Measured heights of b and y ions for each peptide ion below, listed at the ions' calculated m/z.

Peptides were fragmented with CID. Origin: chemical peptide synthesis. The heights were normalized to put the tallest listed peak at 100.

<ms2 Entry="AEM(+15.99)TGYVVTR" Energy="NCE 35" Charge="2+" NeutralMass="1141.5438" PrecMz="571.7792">
<productMz>175.119 201.087 276.167 348.122 375.235 449.170 471.739 474.303 506.192 536.261 637.367 669.255 694.388 768.323 795.436 867.392 942.471 968.439</productMz>
<y>2 7 26 15 43 17 100 48 15 11 30 15 57 15 57 15 24 4</y>
<label>"y1" "b2" "y2" "b3" "y3" "b4" "y8++" "y4" "b5" "y9++" "y5" "b6" "y6" "b7" "y7" "b8" "y8" "b9"</label>
</ms2>

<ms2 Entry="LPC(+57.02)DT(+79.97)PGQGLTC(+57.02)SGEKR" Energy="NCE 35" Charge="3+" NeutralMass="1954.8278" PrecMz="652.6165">
<productMz>211.144 303.214 368.674 371.175 419.198 486.202 489.278 504.251 568.280 576.310 596.791 645.317 667.216 736.341 793.337 821.290 837.388 873.353 921.879 949.349 950.472 1006.370 1007.494 1119.454</productMz>
<y>4 33 4 7 22 19 11 26 11 48 19 100 7 44 30 4 30 33 22 7 4 11 11 4</y>
<label>"b2" "y2" "y6++" "b3" "y7++" "b4" "y4" "y9++" "y10++" "y5" "y11++" "y12++" "b5" "y6" "y14++" "b7" "y7" "y15++" "y16++" "b8" "y8" "b9" "y9" "b10"</label>
</ms2>

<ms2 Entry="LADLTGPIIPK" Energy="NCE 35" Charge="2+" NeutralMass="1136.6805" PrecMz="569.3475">
<productMz>185.128 244.166 300.155 357.250 413.239 477.287 512.805 514.287 624.408 725.456 781.445 838.540 894.529 953.567 991.582 1024.604</productMz>
<y>6 69 24 13 20 3 1 37 86 75 10 10 100 33 2 3</y>
<label>"b2" "y2" "b3" "y3" "b4" "y9++" "y10++" "b5" "y6" "y7" "b8" "y8" "b9" "y9" "b10" "y10"</label>
</ms2>

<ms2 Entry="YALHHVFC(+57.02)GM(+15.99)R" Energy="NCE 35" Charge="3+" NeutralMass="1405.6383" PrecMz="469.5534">
<productMz>175.119 235.108 270.107 311.658 343.641 348.192 361.193 379.176 393.175 434.727 461.705 485.251 514.742 530.234 539.206 543.253 586.776 616.771 622.310 686.275 721.378 785.343 922.402</productMz>
<y>4 17 2 6 10 6 19 12 6 23 25 2 8 40 25 6 100 4 56 19 6 4 6</y>
<label>"y1" "b2" "y4++" "b5++" "y5++" "b3" "b6++" "y3" "y6++" "b7++" "y7++" "b4" "b8++" "y8++" "y4" "b9++" "y9++" "b10++" "b5" "y5" "b6" "y6" "y7"</label>
</ms2>

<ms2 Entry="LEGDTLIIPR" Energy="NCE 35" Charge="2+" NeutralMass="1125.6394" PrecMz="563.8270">
<productMz>175.119 243.134 272.172 300.155 385.256 415.182 442.764 498.340 507.285 516.230 611.424 629.314 712.472 742.398 827.499 855.482 884.520 952.535 1013.563</productMz>
<y>4 28 50 2 82 17 1 64 18 11 33 28 24 43 8 39 100 1 6</y>
<label>"y1" "b2" "y2" "b3" "y3" "b4" "y8++" "y4" "y9++" "b5" "y5" "b6" "y6" "b7" "y7" "b8" "y8" "b9" "y9"</label>
</ms2>

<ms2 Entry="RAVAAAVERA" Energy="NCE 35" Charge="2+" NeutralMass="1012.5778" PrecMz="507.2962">
<productMz>228.146 246.156 270.666 320.200 327.214 375.199 384.722 398.251 429.246 462.772 469.288 474.267 540.325 545.304 616.341 639.394 687.378 768.436 786.447 857.484</productMz>
<y>4 46 2 2 4 4 2 8 2 58 21 9 54 13 19 80 23 100 44 53</y>
<label>"b2" "y2" "b6++" "b7++" "b3" "y3" "b8++" "b4" "y9++" "b9++" "b5" "y4" "b6" "y5" "y6" "b7" "y7" "b8" "y8" "y9"</label>
</ms2>

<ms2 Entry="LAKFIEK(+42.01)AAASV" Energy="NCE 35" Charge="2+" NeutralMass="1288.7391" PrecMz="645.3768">
<productMz>205.118 276.155 313.223 347.193 418.230 460.292 472.284 507.803 543.321 573.376 586.837 588.335 588.835 702.419 717.378 830.462 872.524 943.561 977.530 1014.598 1085.635</productMz>
<y>9 6 2 4 6 1 7 46 83 15 100 8 2 7 6 1 14 19 3 29 41</y>
<label>"y2" "y3" "b3" "y4" "y5" "b4" "b8++" "b9++" "b10++" "b5" "b11++" "y6" "y11++" "b6" "y7" "y8" "b7" "b8" "y9" "b9" "b10"</label>
</ms2>

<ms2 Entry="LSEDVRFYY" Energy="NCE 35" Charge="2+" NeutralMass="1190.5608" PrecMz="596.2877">
<productMz>182.081 201.123 330.166 345.145 424.219 431.708 445.193 492.213 505.751 539.746 544.261 648.314 700.362 747.382 847.431 862.409 991.452 1010.494 1078.484</productMz>
<y>19 11 2 15 3 4 13 100 64 7 14 39 28 24 26 32 52 83 19</y>
<label>"y1" "b2" "b3" "y2" "b7++" "y6++" "b4" "y3" "b8++" "y8++" "b5" "y4" "b6" "y5" "b7" "y6" "y7" "b8" "y8"</label>
</ms2>

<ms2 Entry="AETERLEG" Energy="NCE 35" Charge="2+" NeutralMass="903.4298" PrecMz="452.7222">
<productMz>201.087 205.082 302.135 318.166 350.685 352.682 415.206 417.204 431.177 474.267 587.278 603.310 700.362 704.357</productMz>
<y>34 5 5 3 4 10 100 4 4 5 5 10 16 79</y>
<label>"b2" "y2" "b3" "y3" "b6++" "y6++" "b7++" "y7++" "b4" "y4" "b5" "y5" "b6" "y6"</label>
</ms2>

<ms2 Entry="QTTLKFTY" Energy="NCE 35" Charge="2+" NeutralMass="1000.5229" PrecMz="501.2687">
<productMz>182.081 230.114 283.129 386.716 410.732 430.197 444.245 558.292 572.340 671.376 719.409 772.424 820.456 873.472</productMz>
<y>100 12 32 10 20 22 10 52 2 10 5 35 43 2</y>
<label>"y1" "b2" "y2" "y6++" "b7++" "y3" "b4" "y4" "b5" "y5" "b6" "y6" "b7" "y7"</label>
</ms2>

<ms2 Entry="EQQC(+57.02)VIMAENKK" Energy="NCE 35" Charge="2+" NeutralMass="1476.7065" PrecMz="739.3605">
<productMz>389.251 518.293 589.330 610.810 645.266 666.308 674.839 720.371 833.455 889.391 932.523 1092.554 1203.513 1220.613</productMz>
<y>19 25 50 31 6 25 25 100 94 6 31 38 6 25</y>
<label>"y3" "y4" "y5" "y10++" "b5" "b11++" "y11++" "y6" "y7" "b7" "y8" "y9" "b10" "y10"</label>
</ms2>

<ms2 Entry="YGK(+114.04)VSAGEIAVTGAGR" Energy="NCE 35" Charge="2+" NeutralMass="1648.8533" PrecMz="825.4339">
<productMz>303.178 360.199 461.247 463.230 544.788 545.780 560.315 562.298 594.323 631.352 649.330 674.349 715.392 720.367 743.902 744.436 777.389 873.479 906.432 930.500 1001.537 1019.516 1088.569 1090.553 1187.638 1189.621 1290.669 1347.690 1418.727 1475.749</productMz>
<y>1 9 38 27 4 1 18 50 1 33 11 2 20 27 4 23 6 8 11 51 29 20 100 13 44 29 8 2 5 1</y>
<label>"y3" "y4" "y5" "b3" "y12++" "b10++" "y6" "b4" "y13++" "y7" "b5" "b13++" "y14++" "b6" "y15++" "y8" "b7" "y9" "b8" "y10" "y11" "b9" "y12" "b10" "y13" "b11" "b12" "b13" "b14" "b15"</label>
</ms2>